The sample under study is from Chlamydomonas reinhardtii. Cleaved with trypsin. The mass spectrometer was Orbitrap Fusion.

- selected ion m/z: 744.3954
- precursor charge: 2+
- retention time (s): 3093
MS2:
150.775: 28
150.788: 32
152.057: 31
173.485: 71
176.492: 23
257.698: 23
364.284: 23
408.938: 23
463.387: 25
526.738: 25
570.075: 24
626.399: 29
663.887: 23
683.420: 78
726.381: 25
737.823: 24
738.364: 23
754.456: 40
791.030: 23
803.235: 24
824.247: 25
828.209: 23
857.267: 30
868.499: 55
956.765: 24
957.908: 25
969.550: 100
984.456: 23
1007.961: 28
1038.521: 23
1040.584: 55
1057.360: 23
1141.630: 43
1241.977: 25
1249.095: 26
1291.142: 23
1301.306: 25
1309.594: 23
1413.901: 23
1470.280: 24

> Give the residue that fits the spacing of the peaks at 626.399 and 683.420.
The step is 57.021; glycine (G) has residue mass 57.021 and matches it.

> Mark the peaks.
626.399 [y5], 683.420 [y6], 754.456 [y7], 868.499 [y8], 969.550 [y9], 1040.584 [y10], 1141.630 [y11]

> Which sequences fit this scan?
TGTSTATNAGPLLQR (confident)

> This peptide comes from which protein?
Globin (CHLRE_16g662750v5, A0A2K3CTN8), residues 41 to 55.

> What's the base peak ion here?
Ion y9 is the peak at m/z 969.550: the last 9 residues (TNAGPLLQR), charge 1+.

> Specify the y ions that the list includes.
y5, y6, y7, y8, y9, y10 and y11.

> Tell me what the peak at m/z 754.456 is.
The annotation at m/z 754.456 is y7, which stands for the last 7 residues (AGPLLQR), charge 1+.